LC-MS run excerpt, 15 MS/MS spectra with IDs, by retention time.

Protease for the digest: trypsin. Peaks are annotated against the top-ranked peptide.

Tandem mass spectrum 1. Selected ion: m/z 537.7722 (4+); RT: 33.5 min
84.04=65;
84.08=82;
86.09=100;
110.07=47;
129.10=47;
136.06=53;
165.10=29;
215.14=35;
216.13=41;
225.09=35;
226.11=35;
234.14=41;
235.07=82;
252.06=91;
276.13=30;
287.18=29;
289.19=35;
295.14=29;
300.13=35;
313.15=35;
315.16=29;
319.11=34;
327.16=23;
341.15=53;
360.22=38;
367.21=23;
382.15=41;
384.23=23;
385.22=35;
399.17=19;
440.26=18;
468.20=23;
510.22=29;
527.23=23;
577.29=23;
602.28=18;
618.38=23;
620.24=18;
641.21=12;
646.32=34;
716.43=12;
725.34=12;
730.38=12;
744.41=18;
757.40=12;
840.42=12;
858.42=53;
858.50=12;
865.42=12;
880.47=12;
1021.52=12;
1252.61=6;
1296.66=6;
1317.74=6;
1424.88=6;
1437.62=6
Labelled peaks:
84.04	imm. Q-NH3
84.08	imm. K-NH3
86.09	imm. L/I
129.10	y1-H2O
216.13	y2-H2O
234.14	y2
235.07	b2
313.15	int PGTG
315.16	y5-NH3^2+
341.15	int PDQ
382.15	b3
440.26	int VKPD
510.22	b4
620.24	b5-H2O
646.32	y5
840.42	y7-H2O
858.42	y7
Ranked matches:
- SM[Oxidation]FQQLPGTGVKPDQFHSK [strong, 90%]

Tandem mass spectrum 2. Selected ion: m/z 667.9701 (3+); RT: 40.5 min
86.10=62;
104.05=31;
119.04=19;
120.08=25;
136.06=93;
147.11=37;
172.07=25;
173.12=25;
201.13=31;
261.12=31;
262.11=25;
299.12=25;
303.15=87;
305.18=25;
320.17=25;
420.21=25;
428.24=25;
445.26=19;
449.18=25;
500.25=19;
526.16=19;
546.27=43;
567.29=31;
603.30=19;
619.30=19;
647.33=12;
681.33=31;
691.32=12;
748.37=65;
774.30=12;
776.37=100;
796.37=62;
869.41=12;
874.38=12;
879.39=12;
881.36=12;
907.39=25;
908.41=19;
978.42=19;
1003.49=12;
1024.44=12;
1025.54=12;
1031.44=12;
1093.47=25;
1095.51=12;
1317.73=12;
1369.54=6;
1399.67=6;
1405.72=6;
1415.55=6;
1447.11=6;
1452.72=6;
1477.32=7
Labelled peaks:
86.10	imm. L/I
104.05	imm. M
147.11	y1
201.13	y2-NH3
303.15	b2-NH3
305.18	y3
320.17	b2
420.21	y4
546.27	b4
567.29	y5
647.33	b5
681.33	y6
748.37	a6
776.37	b6
796.37	y7
907.39	b7
978.42	b8
1024.44	y9
1093.47	b9
1095.51	y10
Ranked matches:
- YRPETEMADLDNFDSAK [very strong, 99%]

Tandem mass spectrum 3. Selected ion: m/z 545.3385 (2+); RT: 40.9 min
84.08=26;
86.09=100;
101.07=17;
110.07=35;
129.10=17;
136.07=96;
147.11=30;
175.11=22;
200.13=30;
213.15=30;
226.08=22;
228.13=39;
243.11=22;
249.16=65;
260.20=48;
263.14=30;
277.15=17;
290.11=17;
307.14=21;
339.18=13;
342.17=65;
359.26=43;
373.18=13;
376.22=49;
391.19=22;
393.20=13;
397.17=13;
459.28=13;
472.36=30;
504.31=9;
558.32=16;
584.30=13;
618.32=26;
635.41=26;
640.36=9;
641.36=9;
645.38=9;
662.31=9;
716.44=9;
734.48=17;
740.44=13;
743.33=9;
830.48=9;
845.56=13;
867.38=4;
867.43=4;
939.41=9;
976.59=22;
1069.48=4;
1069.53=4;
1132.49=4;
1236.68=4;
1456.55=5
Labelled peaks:
84.08	imm. K-NH3
86.09	imm. L/I
147.11	y1
200.13	a2
228.13	b2
260.20	y2
342.17	int NQV
359.26	y3
376.22	int VYI
391.19	int QVY
472.36	y4
618.32	b5
635.41	y5
734.48	y6
830.48	b7
976.59	y8
Ranked matches:
- INQVYIVLK [very strong, 99%]

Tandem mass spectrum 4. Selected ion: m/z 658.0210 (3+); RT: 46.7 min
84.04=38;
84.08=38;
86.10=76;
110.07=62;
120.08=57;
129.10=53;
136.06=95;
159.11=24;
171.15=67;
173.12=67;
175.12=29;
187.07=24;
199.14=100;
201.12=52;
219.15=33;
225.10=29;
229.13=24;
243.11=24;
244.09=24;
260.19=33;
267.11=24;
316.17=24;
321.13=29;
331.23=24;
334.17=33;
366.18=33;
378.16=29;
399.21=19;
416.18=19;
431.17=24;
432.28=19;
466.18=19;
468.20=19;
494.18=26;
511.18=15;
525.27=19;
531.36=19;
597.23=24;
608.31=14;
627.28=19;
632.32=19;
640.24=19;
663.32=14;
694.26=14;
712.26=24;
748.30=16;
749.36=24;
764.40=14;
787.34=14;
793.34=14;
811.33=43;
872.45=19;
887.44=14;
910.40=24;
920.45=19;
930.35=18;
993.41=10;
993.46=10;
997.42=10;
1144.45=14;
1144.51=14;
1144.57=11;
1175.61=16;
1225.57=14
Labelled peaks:
84.04	imm. E-H2O
84.08	imm. K-NH3
86.10	imm. L/I
110.07	imm. H
129.10	y1-H2O
171.15	a2
199.14	b2
260.19	y2
316.17	int VFS-H2O
331.23	y3
334.17	int VFS
432.28	y4
531.36	y5
663.32	b12-NH3^2+
764.40	y14^2+
887.44	y16^2+
Ranked matches:
- VVVFSVSNHEEDVVTALK [strong, 90%]

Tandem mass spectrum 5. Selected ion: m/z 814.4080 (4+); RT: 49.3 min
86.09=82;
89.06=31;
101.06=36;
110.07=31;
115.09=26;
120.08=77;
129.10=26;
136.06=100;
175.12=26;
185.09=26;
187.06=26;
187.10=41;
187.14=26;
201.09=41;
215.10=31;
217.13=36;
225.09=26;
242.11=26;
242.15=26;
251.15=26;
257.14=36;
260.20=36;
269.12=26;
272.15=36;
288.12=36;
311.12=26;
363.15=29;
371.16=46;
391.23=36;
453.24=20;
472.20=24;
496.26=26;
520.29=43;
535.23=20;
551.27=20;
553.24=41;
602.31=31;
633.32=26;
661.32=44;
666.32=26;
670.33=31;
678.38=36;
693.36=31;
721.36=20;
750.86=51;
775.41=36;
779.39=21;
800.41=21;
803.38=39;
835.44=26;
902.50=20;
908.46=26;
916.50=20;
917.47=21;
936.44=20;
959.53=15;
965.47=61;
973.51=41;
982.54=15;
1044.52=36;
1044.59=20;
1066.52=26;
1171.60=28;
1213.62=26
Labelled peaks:
115.09	a2
120.08	imm. F
260.20	y2
288.12	int TGE
311.12	b4-H2O
391.23	y3
520.29	y4
535.23	b6-H2O
553.24	b6
661.32	y6-NH3
666.32	b7
678.38	y6
693.36	b14^2+
750.86	b15^2+
779.39	y7
800.41	b16^2+
803.38	b8
908.46	y8
916.50	b9
965.47	y9
973.51	b10
1044.52	b11
1066.52	y10
1213.62	y11
Ranked matches:
- AAEGSHIHLGAQNVDVNLSGAFTGETSAEMLK [very strong, 99%]

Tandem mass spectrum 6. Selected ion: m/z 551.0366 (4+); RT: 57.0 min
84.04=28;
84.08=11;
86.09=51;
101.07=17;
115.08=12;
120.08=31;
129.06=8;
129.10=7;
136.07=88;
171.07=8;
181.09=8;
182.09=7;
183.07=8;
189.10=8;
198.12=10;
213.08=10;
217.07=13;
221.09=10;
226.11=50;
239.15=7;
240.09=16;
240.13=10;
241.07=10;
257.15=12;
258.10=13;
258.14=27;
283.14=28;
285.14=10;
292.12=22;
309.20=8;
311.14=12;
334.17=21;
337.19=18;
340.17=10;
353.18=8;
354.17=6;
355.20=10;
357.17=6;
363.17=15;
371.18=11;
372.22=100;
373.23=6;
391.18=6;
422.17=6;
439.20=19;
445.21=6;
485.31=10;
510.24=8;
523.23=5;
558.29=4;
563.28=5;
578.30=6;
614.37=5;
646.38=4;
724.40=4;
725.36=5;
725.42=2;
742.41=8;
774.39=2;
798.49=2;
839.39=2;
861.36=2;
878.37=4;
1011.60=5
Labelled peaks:
84.08	imm. K-NH3
101.07	imm. Q
120.08	a1
129.10	y1-H2O
258.14	y2-NH3
283.14	a2
311.14	b2
355.20	y3-NH3
363.17	int YQA
372.22	y3
373.23	y3 isotope
422.17	b3-NH3
439.20	b3
485.31	y4
510.24	b4
614.37	y5
724.40	y6-H2O
725.36	y6-NH3
742.41	y6
1011.60	y9
Ranked matches:
- FYQASTSELYGLVQEIPQK [strong, 90%]

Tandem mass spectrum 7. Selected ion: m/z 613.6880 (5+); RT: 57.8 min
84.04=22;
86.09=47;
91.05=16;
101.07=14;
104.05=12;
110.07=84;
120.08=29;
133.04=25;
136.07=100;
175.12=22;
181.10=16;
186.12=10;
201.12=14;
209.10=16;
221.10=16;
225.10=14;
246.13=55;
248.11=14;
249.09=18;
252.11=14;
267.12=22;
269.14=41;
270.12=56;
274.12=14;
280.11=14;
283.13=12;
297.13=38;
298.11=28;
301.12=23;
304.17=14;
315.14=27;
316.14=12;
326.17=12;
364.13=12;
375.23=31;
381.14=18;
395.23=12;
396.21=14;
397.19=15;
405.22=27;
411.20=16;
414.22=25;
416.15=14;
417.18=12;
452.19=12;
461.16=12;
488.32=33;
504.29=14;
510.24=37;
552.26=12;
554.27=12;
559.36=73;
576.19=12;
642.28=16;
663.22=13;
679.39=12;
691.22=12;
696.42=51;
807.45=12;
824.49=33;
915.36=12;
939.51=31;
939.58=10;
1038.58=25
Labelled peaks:
84.04	imm. Q-NH3
86.09	imm. L/I
101.07	a1
104.05	imm. M
133.04	imm. C(cam)
175.12	y1
297.13	b2-H2O
298.11	b2-NH3
315.14	b2
375.23	y3
396.21	b3-H2O
397.19	b3-NH3
414.22	b3
416.15	int DYH
452.19	int DQHA
461.16	int YHC[Carbamidomethyl]
488.32	y4
510.24	b4-H2O
559.36	y5
576.19	int DYHC[Carbamidomethyl]
642.28	b5-NH3
679.39	y6-NH3
696.42	y6
807.45	y7-NH3
824.49	y7
939.51	y8
1038.58	y9
Ranked matches:
- QWVNMQDDYHC[Carbamidomethyl]IYC[Carbamidomethyl]IVDQHAITVR [strong, 90%]

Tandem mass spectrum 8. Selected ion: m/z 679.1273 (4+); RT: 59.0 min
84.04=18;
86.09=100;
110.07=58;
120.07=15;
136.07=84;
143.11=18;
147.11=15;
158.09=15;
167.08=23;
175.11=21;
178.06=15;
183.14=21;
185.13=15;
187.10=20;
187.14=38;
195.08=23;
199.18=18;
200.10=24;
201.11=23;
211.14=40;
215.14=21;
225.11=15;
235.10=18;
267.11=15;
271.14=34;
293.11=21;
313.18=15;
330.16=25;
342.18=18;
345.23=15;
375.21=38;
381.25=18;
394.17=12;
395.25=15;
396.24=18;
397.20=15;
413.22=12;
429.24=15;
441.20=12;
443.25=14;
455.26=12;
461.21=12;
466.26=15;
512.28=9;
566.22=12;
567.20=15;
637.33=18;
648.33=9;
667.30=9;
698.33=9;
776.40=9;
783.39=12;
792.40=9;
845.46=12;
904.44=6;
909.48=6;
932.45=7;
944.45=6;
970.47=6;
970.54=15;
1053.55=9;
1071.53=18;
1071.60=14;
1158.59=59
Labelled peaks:
86.09	imm. L/I
158.09	y1-NH3
185.13	b2
271.14	int AAQ
342.18	int AAAQ
345.23	y3
381.25	int AVPL
455.26	b5
637.33	y5
648.33	y11^2+
783.39	y15^2+
970.47	y8
1053.55	y9-H2O
1071.53	y9
1158.59	y10
Ranked matches:
- LAAAQAVPLLISGGVGHSTGYLYEAVR [strong, 90%]

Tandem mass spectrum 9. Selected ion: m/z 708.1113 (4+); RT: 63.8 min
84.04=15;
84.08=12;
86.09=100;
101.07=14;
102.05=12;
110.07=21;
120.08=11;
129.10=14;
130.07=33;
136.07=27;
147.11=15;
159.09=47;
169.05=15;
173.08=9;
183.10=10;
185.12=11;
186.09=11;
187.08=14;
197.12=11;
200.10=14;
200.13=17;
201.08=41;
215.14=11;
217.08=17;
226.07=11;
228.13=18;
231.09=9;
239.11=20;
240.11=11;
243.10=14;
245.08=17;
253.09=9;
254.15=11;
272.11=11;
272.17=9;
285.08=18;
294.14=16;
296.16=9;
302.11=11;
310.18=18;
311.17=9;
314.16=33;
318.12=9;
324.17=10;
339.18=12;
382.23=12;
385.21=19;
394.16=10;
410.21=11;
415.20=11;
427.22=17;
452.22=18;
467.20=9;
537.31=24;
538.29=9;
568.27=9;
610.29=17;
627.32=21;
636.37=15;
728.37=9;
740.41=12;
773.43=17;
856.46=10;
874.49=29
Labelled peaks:
101.07	imm. Q
147.11	y1
201.08	b2
296.16	b3-H2O
310.18	y2
385.21	b4
415.20	int LWD
452.22	int THVN
537.31	y4
610.29	b6-NH3
627.32	b6
636.37	y5
740.41	b7
773.43	y6
856.46	y7-H2O
874.49	y7
Ranked matches:
- AEIAQNLWDEIGQGSTEITHVNLYK [strong, 90%]

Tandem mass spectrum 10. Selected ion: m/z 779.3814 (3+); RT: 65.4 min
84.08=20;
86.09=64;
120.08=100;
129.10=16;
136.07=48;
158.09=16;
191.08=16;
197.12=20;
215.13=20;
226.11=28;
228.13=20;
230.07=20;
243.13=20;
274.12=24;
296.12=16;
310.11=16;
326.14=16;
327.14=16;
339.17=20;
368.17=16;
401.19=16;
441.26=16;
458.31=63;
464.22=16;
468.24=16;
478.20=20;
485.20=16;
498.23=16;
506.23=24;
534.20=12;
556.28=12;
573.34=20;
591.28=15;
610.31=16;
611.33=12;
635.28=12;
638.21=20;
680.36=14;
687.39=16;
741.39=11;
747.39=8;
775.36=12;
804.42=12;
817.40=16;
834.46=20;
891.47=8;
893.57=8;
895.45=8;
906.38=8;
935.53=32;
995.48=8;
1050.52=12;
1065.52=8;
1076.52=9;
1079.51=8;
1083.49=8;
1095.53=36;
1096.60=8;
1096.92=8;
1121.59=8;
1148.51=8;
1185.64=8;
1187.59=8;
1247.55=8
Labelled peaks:
86.09	a1
136.07	imm. Y
158.09	y1-NH3
458.31	y4
468.24	y8^2+
478.20	int TFND
573.34	y5
687.39	y6
775.36	b8
817.40	y7-NH3
834.46	y7
935.53	y8
995.48	b10
1095.53	y9
Ranked matches:
- LLM[Oxidation]ASDAGYGFVC[Carbamidomethyl]TFNDLVAR [strong, 90%]

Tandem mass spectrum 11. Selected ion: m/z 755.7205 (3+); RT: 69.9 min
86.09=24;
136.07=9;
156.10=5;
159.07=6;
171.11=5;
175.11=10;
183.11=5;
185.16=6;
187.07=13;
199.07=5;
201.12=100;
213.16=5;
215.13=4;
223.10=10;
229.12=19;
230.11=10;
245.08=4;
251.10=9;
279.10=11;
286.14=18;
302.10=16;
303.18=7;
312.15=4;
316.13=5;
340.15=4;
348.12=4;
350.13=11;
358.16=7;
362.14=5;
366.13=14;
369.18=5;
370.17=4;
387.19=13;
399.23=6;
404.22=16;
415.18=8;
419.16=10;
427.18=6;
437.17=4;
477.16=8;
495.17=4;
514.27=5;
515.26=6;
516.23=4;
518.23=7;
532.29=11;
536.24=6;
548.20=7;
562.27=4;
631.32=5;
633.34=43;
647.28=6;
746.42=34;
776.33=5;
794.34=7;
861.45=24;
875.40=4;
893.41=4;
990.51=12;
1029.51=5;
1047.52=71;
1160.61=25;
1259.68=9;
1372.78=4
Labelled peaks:
86.09	imm. L/I
175.11	y1
201.12	a2
229.12	b2
245.08	int ED
286.14	int DAV
303.18	y3
340.15	b3-H2O
348.12	int SYD-H2O
350.13	int YDA
358.16	b3
366.13	int SYD
387.19	y4-NH3
399.23	int DAVL
404.22	y4
415.18	int LGED
427.18	b4-H2O
495.17	int ESYD
514.27	y5-H2O
515.26	y5-NH3
532.29	y5
633.34	y6
746.42	y7
776.33	b7-H2O
794.34	b7
861.45	y8
875.40	b8-H2O
893.41	b8
990.51	y9
1029.51	y10-H2O
1047.52	y10
1160.61	y11
1259.68	y12
1372.78	y13
Ranked matches:
- DIESYDAVLVLGEDITQTGAR [very strong, 99%]

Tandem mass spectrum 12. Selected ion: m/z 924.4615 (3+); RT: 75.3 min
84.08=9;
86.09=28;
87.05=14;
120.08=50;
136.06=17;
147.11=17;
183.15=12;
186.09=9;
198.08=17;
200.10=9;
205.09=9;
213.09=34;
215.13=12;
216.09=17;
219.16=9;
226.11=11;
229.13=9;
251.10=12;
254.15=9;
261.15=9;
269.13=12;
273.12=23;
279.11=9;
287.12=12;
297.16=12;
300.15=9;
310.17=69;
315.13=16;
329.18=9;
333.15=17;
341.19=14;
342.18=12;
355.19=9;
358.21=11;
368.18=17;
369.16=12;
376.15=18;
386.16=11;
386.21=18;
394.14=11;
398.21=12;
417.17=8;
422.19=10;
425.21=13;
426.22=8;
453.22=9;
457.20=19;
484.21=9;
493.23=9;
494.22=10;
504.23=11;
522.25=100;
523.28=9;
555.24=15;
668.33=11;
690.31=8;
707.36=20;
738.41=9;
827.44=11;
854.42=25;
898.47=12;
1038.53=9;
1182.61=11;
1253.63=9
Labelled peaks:
147.11	y1
273.12	b3
300.15	int IGE
310.17	y2
329.18	int GSAI
358.21	a4
369.16	b4-NH3
376.15	int PDY
386.21	b4
394.14	int DMF
425.21	y3
504.23	y4-H2O
522.25	y4
555.24	b6-NH3
668.33	b7-NH3
690.31	y6-NH3
707.36	y6
738.41	b8-H2O
827.44	b9
854.42	y7
898.47	b10
1038.53	y9
1182.61	y11
1253.63	y12
Ranked matches:
- ASNIGEIAAAGADMFVAGSAIFGQPDYK [strong, 90%]

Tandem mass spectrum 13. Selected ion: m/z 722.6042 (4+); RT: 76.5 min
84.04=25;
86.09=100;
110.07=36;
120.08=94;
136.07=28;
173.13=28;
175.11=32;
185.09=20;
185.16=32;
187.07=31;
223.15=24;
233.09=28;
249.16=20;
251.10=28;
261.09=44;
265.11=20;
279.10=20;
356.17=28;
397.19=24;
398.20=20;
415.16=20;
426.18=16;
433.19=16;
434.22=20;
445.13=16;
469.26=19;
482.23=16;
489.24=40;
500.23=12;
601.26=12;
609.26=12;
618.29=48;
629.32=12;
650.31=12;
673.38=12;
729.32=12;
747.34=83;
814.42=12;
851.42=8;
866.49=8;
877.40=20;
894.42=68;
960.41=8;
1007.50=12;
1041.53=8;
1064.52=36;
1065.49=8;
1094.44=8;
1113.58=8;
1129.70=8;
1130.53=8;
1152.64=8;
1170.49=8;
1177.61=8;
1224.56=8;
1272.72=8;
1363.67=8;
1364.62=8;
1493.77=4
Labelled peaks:
84.04	imm. E-H2O
136.07	imm. Y
175.11	y1
233.09	a2
261.09	b2
356.17	b3-H2O
415.16	int NQGD
469.26	b4-H2O
489.24	y4
601.26	y5-NH3
618.29	y5
629.32	y22^4+
729.32	y6-H2O
747.34	y6
877.40	y7-NH3
894.42	y7
1007.50	y8
1064.52	y9
1177.61	y10
1363.67	y12
Ranked matches:
- EMILSYLNQGDFIGELGLFEEGQER [strong, 90%]

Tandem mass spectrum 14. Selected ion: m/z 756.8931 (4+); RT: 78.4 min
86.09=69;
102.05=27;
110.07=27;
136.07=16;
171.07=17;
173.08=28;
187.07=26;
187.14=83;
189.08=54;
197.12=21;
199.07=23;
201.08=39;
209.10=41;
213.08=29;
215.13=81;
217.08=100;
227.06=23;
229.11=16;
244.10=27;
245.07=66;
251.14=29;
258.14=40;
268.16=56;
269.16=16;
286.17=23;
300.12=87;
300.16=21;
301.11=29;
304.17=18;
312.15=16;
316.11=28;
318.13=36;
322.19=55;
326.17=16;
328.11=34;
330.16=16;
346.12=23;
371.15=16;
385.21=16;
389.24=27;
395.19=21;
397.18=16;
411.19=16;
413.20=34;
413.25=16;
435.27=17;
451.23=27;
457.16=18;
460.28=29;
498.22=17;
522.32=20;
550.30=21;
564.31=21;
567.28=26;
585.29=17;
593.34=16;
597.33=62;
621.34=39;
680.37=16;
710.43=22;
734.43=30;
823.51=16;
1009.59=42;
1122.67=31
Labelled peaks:
189.08	a2
199.07	b2-H2O
217.08	b2
258.14	y2-H2O
268.16	int TIA-H2O
286.17	int TIA
300.12	b3-H2O
300.16	int VAE
301.11	int DAN
316.11	int AED
318.13	b3
322.19	int LHA
328.11	int DET-H2O
346.12	int DET
389.24	y3
413.20	b4-H2O
435.27	int ILHA
451.23	int HAIE
460.28	y4
585.29	b6-H2O
597.33	y5
710.43	y6
823.51	y7
1009.59	y9
1122.67	y10
Ranked matches:
- SETIATLVAEDETLDANELGEILHAIEK [strong, 90%]

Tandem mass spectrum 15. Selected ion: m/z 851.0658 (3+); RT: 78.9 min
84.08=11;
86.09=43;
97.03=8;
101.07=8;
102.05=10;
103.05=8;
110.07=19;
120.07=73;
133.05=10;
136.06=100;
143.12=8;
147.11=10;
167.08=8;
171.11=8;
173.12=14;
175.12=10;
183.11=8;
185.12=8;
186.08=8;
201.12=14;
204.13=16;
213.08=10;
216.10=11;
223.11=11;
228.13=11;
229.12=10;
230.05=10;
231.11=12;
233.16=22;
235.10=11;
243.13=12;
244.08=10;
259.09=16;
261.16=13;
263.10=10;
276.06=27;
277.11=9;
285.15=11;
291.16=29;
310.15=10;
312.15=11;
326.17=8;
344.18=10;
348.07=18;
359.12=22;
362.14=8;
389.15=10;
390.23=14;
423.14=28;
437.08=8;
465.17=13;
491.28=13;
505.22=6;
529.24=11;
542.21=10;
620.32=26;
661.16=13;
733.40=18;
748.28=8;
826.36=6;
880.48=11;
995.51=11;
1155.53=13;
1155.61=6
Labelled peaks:
84.08	imm. K-NH3
86.09	imm. L/I
101.07	imm. Q
102.05	imm. E
143.12	a2
147.11	y1
171.11	b2
204.13	y2
291.16	y3
326.17	int IET-H2O
344.18	int IET
359.12	int DDQ
389.15	int LC[Carbamidomethyl]D
390.23	y4
423.14	int C[Carbamidomethyl]DF
491.28	y5
505.22	int DFIE
620.32	y6
733.40	y7
826.36	b8-H2O
880.48	y8
995.51	y9
1155.53	y10
Ranked matches:
- IGIDDQDSYEFLC[Carbamidomethyl]DFIETVSGK [very strong, 99%]